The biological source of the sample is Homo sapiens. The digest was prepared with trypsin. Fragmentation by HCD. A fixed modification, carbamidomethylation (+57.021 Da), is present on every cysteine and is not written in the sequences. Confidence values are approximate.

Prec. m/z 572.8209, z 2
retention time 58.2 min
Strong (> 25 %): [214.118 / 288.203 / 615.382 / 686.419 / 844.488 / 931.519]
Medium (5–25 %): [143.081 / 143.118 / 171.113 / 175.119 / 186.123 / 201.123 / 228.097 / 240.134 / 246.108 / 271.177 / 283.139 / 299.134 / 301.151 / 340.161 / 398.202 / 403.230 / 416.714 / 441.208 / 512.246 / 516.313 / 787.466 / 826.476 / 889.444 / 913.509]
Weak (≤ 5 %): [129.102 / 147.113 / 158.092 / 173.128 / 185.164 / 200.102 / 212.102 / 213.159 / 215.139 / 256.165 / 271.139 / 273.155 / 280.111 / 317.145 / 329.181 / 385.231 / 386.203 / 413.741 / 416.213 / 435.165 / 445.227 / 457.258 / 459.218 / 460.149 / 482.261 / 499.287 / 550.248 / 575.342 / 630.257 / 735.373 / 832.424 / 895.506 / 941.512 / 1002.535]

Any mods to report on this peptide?
Yes. Modification list: carbamylation on the N-terminus.

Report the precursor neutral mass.
Mass (neutral) 1143.627 Da, computed as (m/z − 1.00728) × 2.

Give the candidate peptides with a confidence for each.
[Carbamyl]-GLSGTAVLDLR (high, 99%)

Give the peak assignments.
m/z 288.203: y2
m/z 931.519: y9
m/z 844.488: y8
m/z 214.118: b2
m/z 686.419: y6
m/z 615.382: y5
m/z 913.509: y9-H2O
m/z 516.313: y4
m/z 787.466: y7
m/z 403.230: y3
m/z 441.208: b5-H2O
m/z 175.119: y1
m/z 143.118: internal AV-CO
m/z 826.476: y8-H2O
m/z 283.139: b3-H2O
m/z 301.151: b3
m/z 186.123: a2
m/z 340.161: b4-H2O
m/z 512.246: b6-H2O
m/z 271.177: y2-NH3
m/z 171.113: internal AV
m/z 228.097: internal SGT-H2O
m/z 201.123: internal LS
m/z 246.108: internal SGT
m/z 459.218: b5
m/z 385.231: y7-H2O++
m/z 413.741: y8-H2O++
m/z 273.155: a3
m/z 457.258: y9-H2O++
m/z 317.145: internal SGTA
m/z 386.203: y3-NH3
m/z 329.181: internal GTAV
m/z 499.287: y4-NH3
m/z 173.128: internal LS-CO
m/z 185.164: internal VL-CO
m/z 213.159: internal VL
m/z 158.092: y1-NH3